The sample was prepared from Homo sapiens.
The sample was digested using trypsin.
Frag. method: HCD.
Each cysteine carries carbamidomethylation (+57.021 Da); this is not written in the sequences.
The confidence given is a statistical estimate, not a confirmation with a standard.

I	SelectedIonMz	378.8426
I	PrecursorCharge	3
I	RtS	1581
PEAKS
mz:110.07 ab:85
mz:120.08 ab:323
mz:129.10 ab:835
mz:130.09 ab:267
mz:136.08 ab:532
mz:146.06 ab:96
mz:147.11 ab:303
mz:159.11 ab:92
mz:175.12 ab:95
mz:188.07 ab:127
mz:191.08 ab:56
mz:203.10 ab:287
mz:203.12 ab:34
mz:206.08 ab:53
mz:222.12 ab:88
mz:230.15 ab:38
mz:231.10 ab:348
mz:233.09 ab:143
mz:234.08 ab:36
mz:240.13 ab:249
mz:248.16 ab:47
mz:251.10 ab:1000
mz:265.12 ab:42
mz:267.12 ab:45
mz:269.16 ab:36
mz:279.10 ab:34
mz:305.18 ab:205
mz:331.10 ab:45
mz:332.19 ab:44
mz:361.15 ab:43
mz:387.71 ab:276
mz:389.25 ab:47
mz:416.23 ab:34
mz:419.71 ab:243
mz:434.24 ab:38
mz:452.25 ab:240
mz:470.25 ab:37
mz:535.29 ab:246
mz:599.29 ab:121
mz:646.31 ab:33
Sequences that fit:
1) DYEKM(ox)FGTK (firm)
Modified residues: oxidation on M5
Molecular formula: C50H75N11O17S
Monoisotopic mass: 1133.5063 Da
Matched intensity: 64%
Organism: Homo sapiens
Interpreted peaks: {"120.08": "imm F", "129.10": "y1-H2O", "130.09": "y1-NH3", "136.08": "imm Y", "147.11": "y1", "230.15": "y2-H2O", "248.16": "y2", "251.10": "a2", "279.10": "b2", "305.18": "y3", "419.71": "y7-H2O²⁺", "434.24": "y4-H2O", "452.25": "y4", "535.29": "y5-CH4SO", "599.29": "y5"}